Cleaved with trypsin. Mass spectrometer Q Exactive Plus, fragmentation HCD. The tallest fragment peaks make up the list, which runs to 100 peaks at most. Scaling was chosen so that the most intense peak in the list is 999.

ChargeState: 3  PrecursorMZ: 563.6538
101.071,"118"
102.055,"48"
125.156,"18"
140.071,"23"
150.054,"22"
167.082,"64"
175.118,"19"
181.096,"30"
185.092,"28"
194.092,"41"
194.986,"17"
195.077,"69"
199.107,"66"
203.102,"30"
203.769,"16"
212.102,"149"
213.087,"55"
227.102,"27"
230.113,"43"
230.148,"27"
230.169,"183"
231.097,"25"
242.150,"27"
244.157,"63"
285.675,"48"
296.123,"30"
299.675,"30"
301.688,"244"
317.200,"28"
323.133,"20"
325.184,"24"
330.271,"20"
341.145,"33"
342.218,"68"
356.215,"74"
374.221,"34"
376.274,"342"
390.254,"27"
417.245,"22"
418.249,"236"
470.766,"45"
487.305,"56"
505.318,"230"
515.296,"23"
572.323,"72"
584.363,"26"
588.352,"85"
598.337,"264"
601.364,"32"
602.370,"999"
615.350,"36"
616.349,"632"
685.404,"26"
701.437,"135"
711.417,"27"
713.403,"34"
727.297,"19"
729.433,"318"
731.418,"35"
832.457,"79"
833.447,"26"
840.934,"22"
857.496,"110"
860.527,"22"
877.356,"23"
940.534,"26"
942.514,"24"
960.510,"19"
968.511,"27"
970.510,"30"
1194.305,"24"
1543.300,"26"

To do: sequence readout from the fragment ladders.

The precursor, m/z 563.6538 with charge state 3+, has neutral mass 1687.940 Da.

y ions, from the C-terminus, starting at water plus a proton (19.018):
y1 376.274: +357.256 = K(+229.16)
y2 505.318: +129.044 = E
y3 602.370: +97.052 = P
y4 731.418: +129.048 = E
y5 832.457: +101.039 = T
y6 960.510: +128.053 = Q
Last y ion to MH+: 728.44 = a gap, not read here

b series, read from the N-terminus, beginning at a proton (1.007):
b1 317.200: +316.193 = S with the terminal +229.16
b2 418.249: +101.049 = T
b3 515.296: +97.047 = P
b4 616.349: +101.053 = T
b5 729.433: +113.084 = L/I
b6 857.496: +128.063 = Q

The peptide that matches is (tmt)-STPTIQTEPEK(tmt), with a calculated mass of 1687.940 Da. Telling L from I takes more than these masses.

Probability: 99%
Fragment ions: Imm-Q (101.071); Imm-E (102.055); internal-TP-H2O (181.096); internal-TP (199.107); internal-TE-CO (203.102); internal-QT-H2O (212.102); internal-TE-H2O (213.087); internal-EP (227.102); internal-QT (230.113); whole tag (230.169); internal-TE (231.097); internal-IQ (242.150); y2-H2O++ (244.157); y3++ (301.688); b1 (317.200); y1 (376.274); a2 (390.254); b2 (418.249); a3 (487.305); y2 (505.318); b3 (515.296); y3-H2O (584.363); a4 (588.352); b4-H2O (598.337); y3 (602.370); b4 (616.349); a5 (701.437); b5-H2O (711.417); y4-H2O (713.403); b5 (729.433); y4 (731.418); y5 (832.457); b6 (857.496); b7-H2O (940.534); y6-H2O (942.514); y6 (960.510)